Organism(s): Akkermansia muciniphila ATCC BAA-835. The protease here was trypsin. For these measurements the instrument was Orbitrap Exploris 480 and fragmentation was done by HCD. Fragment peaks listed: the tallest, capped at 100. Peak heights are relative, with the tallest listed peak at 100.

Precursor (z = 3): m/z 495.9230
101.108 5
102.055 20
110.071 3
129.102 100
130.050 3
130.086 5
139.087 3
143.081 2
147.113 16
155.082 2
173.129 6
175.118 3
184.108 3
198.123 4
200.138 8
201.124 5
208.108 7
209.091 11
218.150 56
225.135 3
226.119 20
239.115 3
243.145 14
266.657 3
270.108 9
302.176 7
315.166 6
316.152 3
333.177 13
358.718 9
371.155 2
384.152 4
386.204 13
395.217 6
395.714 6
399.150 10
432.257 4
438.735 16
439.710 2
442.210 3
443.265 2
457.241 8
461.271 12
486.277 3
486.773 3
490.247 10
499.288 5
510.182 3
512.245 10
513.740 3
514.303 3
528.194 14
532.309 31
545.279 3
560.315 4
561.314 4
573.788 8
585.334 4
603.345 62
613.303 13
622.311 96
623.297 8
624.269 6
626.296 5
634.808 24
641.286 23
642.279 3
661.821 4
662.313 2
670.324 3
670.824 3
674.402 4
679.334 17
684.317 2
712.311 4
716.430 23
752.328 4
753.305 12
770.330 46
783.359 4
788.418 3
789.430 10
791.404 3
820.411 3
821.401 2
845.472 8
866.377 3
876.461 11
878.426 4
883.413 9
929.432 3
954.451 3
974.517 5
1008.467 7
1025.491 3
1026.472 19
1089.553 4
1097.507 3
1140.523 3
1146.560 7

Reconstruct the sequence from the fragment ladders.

The precursor is at m/z 495.9230, its charge is 3+, and its neutral mass is 1484.747 Da.

y ions: C-terminus first, starting mass water plus a proton (19.018):
y1 147.113: +128.095 = K
y2 218.150: +71.037 = A
y3 333.177: +115.027 = D
y4 461.271: +128.094 = K
y5 532.309: +71.038 = A
y6 603.345: +71.036 = A
y7 716.430: +113.085 = L/I
y8 845.472: +129.042 = E
y9 974.517: +129.045 = E
y11 1146.560: +172.043 = a mass that would fit D + G
Last y ion to whole peptide (MH+): 339.19 = an unresolved gap

b series (read from the N-terminus; start 1.007, a proton):
b2 243.145: +242.138 = a mass that would fit E + L/I, or K + N
b ion 512.245: +269.100 = an unresolved gap
b ion 641.286: +129.041 = E
b ion 770.330: +129.044 = E
b ion 883.413: +113.083 = L/I
b ion 954.451: +71.038 = A
b ion 1025.491: +71.040 = A

Joining the ladders at b 243.145 and y 1146.560: 97.06 = P

Result: [gap 242.138]P[gap 172.043]EELAAKDAK, incomplete where a mass is shown. Read L as L or I.

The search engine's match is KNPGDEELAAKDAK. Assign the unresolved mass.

- KN: calculated 242.138, observed 242.138
- GD: calculated 172.048, observed 172.043
Peptide mass: 1484.747 Da (calculated).

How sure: 0.99
Fragment matches: a(1) (101.108) | imm(E) (102.055) | y(1)-H2O (129.102) | y(1)-NH3 (130.086) | int. AA (143.081) | y(1) (147.113) | int. PG (155.082) | y(2)-H2O (200.138) | y(2)-NH3 (201.124) | y(2) (218.150) | b(2)-H2O (225.135) | b(2)-NH3 (226.119) | b(2) (243.145) | y(5)²⁺ (266.657) | int. PGD (270.108) | y(6)²⁺ (302.176) | y(3)-H2O (315.166) | y(3)-NH3 (316.152) | y(3) (333.177) | y(7)²⁺ (358.718) | int. NPGD (384.152) | int. AAKD (386.204) | int. PGDE (399.150) | b(8)²⁺ (442.210) | y(4)-H2O (443.265) | y(4) (461.271) | parent-NH3³⁺ (490.247) | b(5) (512.245) | y(5)-H2O (514.303) | int. PGDEE (528.194) | y(5) (532.309) | y(10)²⁺ (545.279) | y(11)²⁺ (573.788) | y(6)-H2O (585.334) | y(6) (603.345) | y(12)-H2O²⁺ (613.303) | y(12)²⁺ (622.311) | b(6)-NH3 (624.269) | b(12)-NH3²⁺ (626.296) | b(12)²⁺ (634.808) | b(6) (641.286) | b(13)-NH3²⁺ (661.821) | b(13)²⁺ (670.324) | y(13)-NH3²⁺ (670.824) | y(13)²⁺ (679.334) | y(7) (716.430) | b(7)-H2O (752.328) | b(7)-NH3 (753.305) | b(7) (770.330) | y(8) (845.472) | b(8) (883.413) | b(9) (954.451) | y(9) (974.517) | b(10)-NH3 (1008.467) | b(10) (1025.491) | y(11) (1146.560)